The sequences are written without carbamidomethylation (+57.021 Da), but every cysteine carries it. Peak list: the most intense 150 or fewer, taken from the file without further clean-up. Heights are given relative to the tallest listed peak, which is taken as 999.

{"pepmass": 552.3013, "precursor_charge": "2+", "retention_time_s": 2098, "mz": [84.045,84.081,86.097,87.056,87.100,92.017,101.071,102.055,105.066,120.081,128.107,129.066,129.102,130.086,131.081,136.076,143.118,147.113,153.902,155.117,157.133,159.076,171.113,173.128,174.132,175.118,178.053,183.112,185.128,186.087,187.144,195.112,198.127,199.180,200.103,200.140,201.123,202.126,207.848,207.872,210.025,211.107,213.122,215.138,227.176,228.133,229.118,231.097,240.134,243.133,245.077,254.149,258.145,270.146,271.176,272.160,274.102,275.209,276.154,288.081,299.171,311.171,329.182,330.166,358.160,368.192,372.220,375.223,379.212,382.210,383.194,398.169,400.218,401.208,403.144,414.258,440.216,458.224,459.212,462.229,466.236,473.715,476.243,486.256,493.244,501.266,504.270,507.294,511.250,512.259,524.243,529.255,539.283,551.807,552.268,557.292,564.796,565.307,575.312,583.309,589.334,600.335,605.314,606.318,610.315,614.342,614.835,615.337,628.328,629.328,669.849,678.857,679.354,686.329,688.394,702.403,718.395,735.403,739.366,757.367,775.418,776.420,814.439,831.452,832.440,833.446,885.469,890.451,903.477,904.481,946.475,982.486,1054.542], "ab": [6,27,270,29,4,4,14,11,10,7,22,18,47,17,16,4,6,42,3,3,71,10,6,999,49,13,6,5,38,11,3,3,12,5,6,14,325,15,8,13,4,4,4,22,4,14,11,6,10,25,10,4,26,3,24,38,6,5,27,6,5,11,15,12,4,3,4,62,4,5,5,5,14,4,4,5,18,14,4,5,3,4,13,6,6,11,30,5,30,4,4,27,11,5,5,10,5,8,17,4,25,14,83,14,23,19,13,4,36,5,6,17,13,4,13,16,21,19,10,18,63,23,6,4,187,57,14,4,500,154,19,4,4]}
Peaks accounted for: 147.113 is y1 +K, 276.154 is y2 +E, 375.223 is y3 +V, 504.270 is y4 +E, 605.314 is y5 +T, 718.395 is y6 +L, 775.418 is y7 +G, 832.440 is y8 +G, 903.477 is y9 +A, 201.123 is b2 +SI, 272.160 is b3 +A, 329.182 is b4 +G, 600.335 is b7 +GLT, 129.102 is y1-18, 130.086 is y1-17, 258.145 is y2-18, 486.256 is y4-18, 379.212 is y7-18^2+, 885.469 is y9-18, 183.112 is b2-18, 254.149 is b3-18, 311.171 is b4-18, 368.192 is b5-18, 173.128 is a2, 101.071 is internal AG-28, 129.066 is internal AG, 143.118 is internal GL-28, 157.133 is internal IA-28, 171.113 is internal GL, 185.128 is internal IA, 186.087 is internal AGG, 187.144 is internal LT-28, 211.107 is internal EV-18, 215.138 is internal LT, 228.133 is internal GGL, 229.118 is internal EV, 231.097 is internal TE, 299.171 is internal IAGG, 330.166 is internal TEV, 358.160 is internal EVE, 84.045 is E-18 immonium, 84.081 is K-17 immonium, 86.097 is L/I immonium, 102.055 is E immonium, 87.100 is L/I immonium isotope, 174.132 is a2 isotope, 202.126 is b2 isotope, 606.318 is y5 isotope, 776.420 is y7 isotope, 833.446 is y8 isotope, 904.481 is y9 isotope
Likeliest peptide: SIAGGLTEVEK (high, 99%)
Elemental formula: C47H82N12O18
Calculated monoisotopic mass: 1102.5870 Da
Intensity explained: 80%
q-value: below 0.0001
Protein: Trans-hexaprenyltranstransferase (RAM_02755, A0A9R0U5Z7)
Location: 38-48
Protein's organism: Amycolatopsis mediterranei
Precursor neutral mass: 1102.588 Da
Order taken from the database: S1-I2

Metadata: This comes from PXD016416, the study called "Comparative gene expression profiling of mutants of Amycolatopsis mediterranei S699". The sample was sourced from Amycolatopsis mediterranei S699. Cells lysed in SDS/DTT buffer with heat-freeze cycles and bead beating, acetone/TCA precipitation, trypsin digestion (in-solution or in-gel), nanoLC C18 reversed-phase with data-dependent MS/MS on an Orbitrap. The sample: material: cells. Protein digestion was performed with trypsin. Instrument = Q Exactive.